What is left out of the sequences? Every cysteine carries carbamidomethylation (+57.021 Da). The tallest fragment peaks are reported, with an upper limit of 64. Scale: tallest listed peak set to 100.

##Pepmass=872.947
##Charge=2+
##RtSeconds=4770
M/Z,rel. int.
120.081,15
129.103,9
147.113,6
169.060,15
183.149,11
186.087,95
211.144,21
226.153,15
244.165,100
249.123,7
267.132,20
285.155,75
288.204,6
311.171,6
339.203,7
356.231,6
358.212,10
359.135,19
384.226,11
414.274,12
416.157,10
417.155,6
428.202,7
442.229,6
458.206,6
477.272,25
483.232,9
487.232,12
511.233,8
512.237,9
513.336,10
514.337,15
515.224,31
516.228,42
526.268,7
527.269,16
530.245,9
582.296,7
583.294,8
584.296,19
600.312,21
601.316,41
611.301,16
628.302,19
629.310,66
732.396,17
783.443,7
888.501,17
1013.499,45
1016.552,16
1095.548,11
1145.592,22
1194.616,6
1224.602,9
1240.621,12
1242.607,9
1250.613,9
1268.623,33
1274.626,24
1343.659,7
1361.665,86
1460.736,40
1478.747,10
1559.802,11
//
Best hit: GQVVSEEQRPGTPLFT (99%)
Calculated mass: 1743.8792 Da | Cleavages seen: 11 of 15 | Specificity: one end was not made by the enzyme
Marked peaks:
186.09 b2
1361.67 y12
285.16 b3
629.31 y11-NH3^2+
1013.50 b9
1460.74 y13
1268.62 b12
477.27 y4
1274.63 y11
1145.59 y10
211.14 internal PL
267.13 y2
584.30 b11^2+
732.40 y7
888.50 y8
1016.55 y9
120.08 imm(F)
169.06 b2-NH3
1240.62 a12
183.15 internal PL-CO
1559.80 y14
384.23 b4
358.21 internal PLF
1478.75 b14
1250.61 b12-H2O
1343.66 y12-H2O
249.12 y2-H2O
356.23 a4

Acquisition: Digestion enzyme: trypsin. Fragmentation used: HCD.